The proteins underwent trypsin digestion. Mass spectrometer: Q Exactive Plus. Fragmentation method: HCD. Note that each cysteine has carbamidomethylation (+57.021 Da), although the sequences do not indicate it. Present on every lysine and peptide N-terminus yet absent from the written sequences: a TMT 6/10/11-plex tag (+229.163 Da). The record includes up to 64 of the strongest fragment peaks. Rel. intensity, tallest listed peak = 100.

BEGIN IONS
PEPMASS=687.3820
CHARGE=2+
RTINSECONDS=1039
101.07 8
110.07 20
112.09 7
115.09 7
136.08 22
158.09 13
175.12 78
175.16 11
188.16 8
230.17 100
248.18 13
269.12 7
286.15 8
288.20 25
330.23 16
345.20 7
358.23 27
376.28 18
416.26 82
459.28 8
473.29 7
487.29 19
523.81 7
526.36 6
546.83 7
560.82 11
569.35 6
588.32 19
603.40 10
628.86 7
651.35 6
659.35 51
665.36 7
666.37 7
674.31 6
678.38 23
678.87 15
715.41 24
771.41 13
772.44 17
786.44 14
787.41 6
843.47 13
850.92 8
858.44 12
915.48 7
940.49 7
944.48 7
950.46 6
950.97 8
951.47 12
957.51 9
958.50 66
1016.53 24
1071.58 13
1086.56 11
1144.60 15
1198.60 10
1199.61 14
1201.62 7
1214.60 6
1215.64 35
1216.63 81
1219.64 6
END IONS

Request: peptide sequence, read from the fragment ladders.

For the precursor at m/z 687.3820 in charge state 2+, the neutral mass is 1372.749 Da.

y ladder, starting at 19.018 for water plus a proton, read from the C-terminus:
y1 175.12: +156.10 = R
y3 416.26: +241.14 = possibly L/I + Q (order not shown)
y(n) 715.41: +299.15 = possibly L/I + W (order not shown)
y(n) 786.44: +71.03 = A
y(n) 915.48: +129.04 = E
y(n) 1016.53: +101.05 = T
From the final y ion to the full peptide (MH+): 357.23 = Q with the terminal +229.16

b fragments, read from the N-terminus, starting with one proton (1.007):
b1 358.23: +357.22 = Q with the terminal +229.16
b2 459.28: +101.05 = T
b3 588.32: +129.04 = E
b4 659.35: +71.03 = A
b5 772.44: +113.09 = L/I
b6 843.47: +71.03 = A
b7 958.50: +115.03 = D
b8 1071.58: +113.08 = L/I
From the last b ion up to MH+ less water: 284.17 = possibly Q + R (order not shown)

Joining the ladders at b 1071.58 and y 175.12: 128.06 = Q

So the match is QTEALADLQR, and its mass works out to 1372.751 Da. The steps do not tell L from I, so the letters chosen there are not shown by the ladders.

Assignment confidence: 0.99
Explained peaks: {"101.07": "Q immonium", "112.09": "R-17 immonium", "158.09": "y1-17", "175.12": "y1", "230.17": "whole tag", "286.15": "y2-17", "330.23": "a1", "358.23": "b1", "416.26": "y3", "459.28": "b2", "588.32": "b3", "659.35": "b4", "678.38": "parent-18^2+", "678.87": "parent-17^2+", "715.41": "y6", "772.44": "b5", "786.44": "y7", "843.47": "b6", "915.48": "y8", "940.49": "b7-18", "958.50": "b7", "1016.53": "y9", "1071.58": "b8"}